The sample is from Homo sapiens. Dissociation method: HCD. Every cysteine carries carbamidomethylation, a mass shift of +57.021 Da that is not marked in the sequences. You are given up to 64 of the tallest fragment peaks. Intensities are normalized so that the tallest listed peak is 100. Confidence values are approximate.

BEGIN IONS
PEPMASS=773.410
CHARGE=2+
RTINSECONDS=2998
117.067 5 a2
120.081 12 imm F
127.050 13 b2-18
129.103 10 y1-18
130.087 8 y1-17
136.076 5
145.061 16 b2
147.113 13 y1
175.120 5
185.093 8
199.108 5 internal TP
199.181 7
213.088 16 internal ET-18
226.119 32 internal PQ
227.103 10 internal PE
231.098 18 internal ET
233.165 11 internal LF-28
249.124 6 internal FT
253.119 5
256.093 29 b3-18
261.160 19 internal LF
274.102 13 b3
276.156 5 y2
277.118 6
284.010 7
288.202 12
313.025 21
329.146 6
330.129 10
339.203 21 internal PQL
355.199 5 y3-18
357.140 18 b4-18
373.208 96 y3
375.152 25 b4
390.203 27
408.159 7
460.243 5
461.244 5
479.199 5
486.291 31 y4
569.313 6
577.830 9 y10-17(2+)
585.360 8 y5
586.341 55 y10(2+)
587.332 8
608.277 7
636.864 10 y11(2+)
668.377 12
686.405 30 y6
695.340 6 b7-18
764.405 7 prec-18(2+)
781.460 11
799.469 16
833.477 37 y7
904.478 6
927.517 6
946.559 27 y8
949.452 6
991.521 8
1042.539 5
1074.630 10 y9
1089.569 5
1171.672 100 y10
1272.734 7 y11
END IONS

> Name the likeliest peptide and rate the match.
GSETPQLFTVLPEK
Chance of being right: 99%

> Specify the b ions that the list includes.
b2, b3 and b4.